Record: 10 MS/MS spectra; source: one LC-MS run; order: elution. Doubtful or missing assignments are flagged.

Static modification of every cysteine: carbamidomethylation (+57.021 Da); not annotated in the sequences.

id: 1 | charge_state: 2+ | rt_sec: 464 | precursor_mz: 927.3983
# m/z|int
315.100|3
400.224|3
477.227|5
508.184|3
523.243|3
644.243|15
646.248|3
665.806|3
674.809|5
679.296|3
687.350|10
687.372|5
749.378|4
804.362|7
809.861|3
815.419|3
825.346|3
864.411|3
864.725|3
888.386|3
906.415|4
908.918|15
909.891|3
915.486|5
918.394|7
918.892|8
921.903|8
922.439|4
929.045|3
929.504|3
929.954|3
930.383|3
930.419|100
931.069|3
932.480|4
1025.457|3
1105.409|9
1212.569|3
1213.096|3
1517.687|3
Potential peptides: {"SCTSAHTSTGDGTAMITR": "low, 45%"}
Precursor neutral mass: 1852.782 Da
Matched peaks:
b6 644.243
b11 1105.409
precursor-NH3++ 918.892
precursor-H2O++ 918.394
y13-NH3++ 665.806
y8 864.411

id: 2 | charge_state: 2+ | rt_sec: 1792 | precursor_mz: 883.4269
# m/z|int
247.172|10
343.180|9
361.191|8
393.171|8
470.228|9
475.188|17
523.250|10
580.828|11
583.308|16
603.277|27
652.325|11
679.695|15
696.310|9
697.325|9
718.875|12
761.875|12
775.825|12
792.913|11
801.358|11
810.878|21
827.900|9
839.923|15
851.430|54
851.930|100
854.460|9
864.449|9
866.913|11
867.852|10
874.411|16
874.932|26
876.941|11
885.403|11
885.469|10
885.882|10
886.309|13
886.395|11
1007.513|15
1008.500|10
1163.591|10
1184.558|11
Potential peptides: {"LMSHLGRPDGVPM[Oxidation]PDK": "low, 45%"}
Precursor neutral mass: 1764.839 Da
Matched peaks:
precursor-CH4SO++ 13C 851.930
precursor-CH4SO++ 851.430
y5 603.277
precursor-NH3++ 874.932
y8 874.411
b9 1007.513
y11 1184.558
b11 1163.591

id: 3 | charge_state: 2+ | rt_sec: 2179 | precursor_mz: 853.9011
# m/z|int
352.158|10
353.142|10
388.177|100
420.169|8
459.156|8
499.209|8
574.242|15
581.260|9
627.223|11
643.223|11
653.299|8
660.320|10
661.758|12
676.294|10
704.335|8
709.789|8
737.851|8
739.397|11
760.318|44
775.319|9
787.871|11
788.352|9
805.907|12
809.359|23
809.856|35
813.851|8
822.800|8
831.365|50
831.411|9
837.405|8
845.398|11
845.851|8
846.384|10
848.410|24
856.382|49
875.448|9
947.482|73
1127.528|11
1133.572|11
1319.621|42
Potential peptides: {"VDHQTGPIVWGEPGTN": "fairly high, 90%"}
Modified residues: none
Bond coverage: 7 of 15
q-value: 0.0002
Precursor neutral mass: 1705.788 Da
Specificity: one end was not made by the enzyme
Residues whose order the peaks leave open: V1-H3, Q4-T5, G6-I8, G11-E12, P13-T15
Matched peaks:
y4 388.177
b9 947.482
y7 760.318
b12 1319.621
b8 848.410
y6 574.242
precursor-NH3++ 845.398
b15++ 787.871
b10 1133.572
b3 352.158
b12++ 660.320
b5 581.260
y5-H2O 499.209
y14-H2O++ 737.851

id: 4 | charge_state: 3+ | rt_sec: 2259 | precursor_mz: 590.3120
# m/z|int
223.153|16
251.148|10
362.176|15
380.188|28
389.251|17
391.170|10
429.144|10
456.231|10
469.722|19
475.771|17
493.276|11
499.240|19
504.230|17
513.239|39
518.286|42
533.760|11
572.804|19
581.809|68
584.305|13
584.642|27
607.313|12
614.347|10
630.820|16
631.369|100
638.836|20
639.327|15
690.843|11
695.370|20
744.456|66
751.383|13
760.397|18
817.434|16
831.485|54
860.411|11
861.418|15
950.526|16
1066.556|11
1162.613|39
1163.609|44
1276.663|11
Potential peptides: not identified
Precursor neutral mass: 1767.914 Da

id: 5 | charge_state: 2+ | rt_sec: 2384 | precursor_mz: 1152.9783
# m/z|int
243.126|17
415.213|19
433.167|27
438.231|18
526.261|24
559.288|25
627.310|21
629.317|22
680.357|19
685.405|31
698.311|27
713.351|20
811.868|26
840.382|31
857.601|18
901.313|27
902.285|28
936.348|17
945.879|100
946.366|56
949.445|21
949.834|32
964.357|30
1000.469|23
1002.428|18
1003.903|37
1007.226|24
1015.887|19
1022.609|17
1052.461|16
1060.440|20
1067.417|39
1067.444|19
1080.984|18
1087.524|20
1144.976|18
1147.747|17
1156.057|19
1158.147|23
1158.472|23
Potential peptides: {"TAELPNSCNTDFDCQEYLK": "medium, 65%"}
Precursor neutral mass: 2303.942 Da
Matched peaks:
y15++ 945.879
y6 840.382
b7 713.351
y5 680.357
b4 415.213
y16++ 1002.428

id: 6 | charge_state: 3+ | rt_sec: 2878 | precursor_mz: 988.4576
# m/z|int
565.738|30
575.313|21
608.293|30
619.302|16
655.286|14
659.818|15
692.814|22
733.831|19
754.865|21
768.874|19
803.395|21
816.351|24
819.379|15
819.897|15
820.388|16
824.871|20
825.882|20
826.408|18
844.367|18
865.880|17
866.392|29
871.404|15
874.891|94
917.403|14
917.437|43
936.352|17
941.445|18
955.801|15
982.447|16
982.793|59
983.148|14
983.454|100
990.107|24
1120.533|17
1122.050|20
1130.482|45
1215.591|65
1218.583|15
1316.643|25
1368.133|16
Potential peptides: {"TQGQKT[Phospho]PPPDPVGTYTPECALALNEAK": "very low, 35%", "T[Phospho]QGQKTPPPDPVGTYTPECALALNEAK": "very low, 20%"}
These differ only in where the modification sits.
Precursor neutral mass: 2962.351 Da
Matched peaks under the best match:
b16++ 874.891
y11 1215.591
precursor-NH3+++ 982.793
b10 1130.482
y17++ 917.437
b10++ 565.738
y11++ 608.293
b16-NH3++ 866.392
y12 1316.643
b14-H2O++ 733.831
y21++ 1120.533
b16-H2O++ 865.880
int(PVGTYT) 619.302
precursor-H2O+++ 982.447
y15++ 819.379
precursor-H3PO4+++ 955.801
b12-NH3++ 655.286

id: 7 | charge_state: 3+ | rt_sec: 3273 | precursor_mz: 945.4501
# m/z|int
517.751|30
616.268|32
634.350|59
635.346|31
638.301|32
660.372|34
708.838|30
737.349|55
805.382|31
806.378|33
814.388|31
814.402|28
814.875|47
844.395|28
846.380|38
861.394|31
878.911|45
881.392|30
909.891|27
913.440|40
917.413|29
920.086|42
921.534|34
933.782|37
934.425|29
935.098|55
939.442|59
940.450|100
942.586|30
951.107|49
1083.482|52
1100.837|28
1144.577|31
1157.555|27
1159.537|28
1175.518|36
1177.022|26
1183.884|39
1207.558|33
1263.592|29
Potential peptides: no confident match
Precursor neutral mass: 2833.328 Da

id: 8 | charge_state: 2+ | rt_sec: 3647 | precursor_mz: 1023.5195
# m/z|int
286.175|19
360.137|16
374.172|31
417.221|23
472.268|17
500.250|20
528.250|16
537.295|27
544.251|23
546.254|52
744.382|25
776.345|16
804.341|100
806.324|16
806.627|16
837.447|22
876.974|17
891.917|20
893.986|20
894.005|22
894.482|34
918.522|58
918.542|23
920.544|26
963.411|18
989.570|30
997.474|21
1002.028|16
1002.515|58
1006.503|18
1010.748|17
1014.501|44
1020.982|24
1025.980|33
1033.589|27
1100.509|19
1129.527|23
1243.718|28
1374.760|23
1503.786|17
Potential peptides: {"MEIATEEPLNPIK[Carbamyl]QYVK": "very low, 35%"}
Precursor neutral mass: 2045.024 Da
Matched peaks:
b7 804.341
b5 546.254
b9 1014.501
b3 374.172
y4 537.295
y7 918.542
int(IAT) 286.175
int(TEE) 360.137
a7 776.345
b5-H2O 528.250

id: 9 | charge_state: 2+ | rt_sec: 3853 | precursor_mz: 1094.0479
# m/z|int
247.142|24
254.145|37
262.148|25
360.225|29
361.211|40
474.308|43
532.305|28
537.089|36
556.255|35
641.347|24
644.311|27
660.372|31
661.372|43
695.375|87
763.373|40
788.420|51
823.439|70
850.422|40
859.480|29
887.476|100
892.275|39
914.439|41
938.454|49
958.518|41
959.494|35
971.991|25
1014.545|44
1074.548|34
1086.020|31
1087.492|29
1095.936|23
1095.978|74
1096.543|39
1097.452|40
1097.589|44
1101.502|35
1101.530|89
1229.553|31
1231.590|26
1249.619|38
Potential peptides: {"VFLLGEEVAQYDGAYK[Carbamyl]VSR": "fairly high, 85%"}
Modified residues: carbamylation on K16
Bond coverage: 11 of 18
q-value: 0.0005
Precursor neutral mass: 2186.081 Da
Residues whose order the peaks leave open: V1-F2, L4-E7, G13-A14, Y15-K16, S18-R19
Matched peaks:
b8 887.476
y9 1101.530
y5 695.375
y7 823.439
b7 788.420
y8 938.454
y16++ 914.439
b9 958.518
y3 361.211
b11 1249.619
b3 360.225
a8 859.480
y2 262.148
b2 247.142

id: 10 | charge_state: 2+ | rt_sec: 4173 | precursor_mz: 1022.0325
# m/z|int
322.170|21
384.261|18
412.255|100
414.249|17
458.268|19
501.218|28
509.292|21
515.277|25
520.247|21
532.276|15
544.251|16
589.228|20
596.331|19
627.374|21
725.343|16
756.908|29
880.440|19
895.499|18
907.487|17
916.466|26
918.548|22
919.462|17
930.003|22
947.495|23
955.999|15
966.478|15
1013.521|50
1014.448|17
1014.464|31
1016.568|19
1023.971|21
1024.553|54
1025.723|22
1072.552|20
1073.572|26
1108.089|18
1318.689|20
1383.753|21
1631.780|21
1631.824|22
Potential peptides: {"LGLQPSESIFLDDLGPN[Deamidated]VK": "low, 45%"}
Precursor neutral mass: 2042.050 Da
Matched peaks:
b4 412.255
precursor-NH3++ 1013.521
y5 515.277
y15 1631.824
b10 1072.552
y12 1318.689
y16++ 880.440
b6 596.331
y4 458.268
a4 384.261
b9-H2O 907.487

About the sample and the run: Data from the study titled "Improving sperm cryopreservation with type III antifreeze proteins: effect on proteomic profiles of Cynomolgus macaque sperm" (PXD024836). Recorded for this sample: organism: Macaca fascicularis; material: sperm. The digestion used trypsin. Which instrument? timsTOF Pro.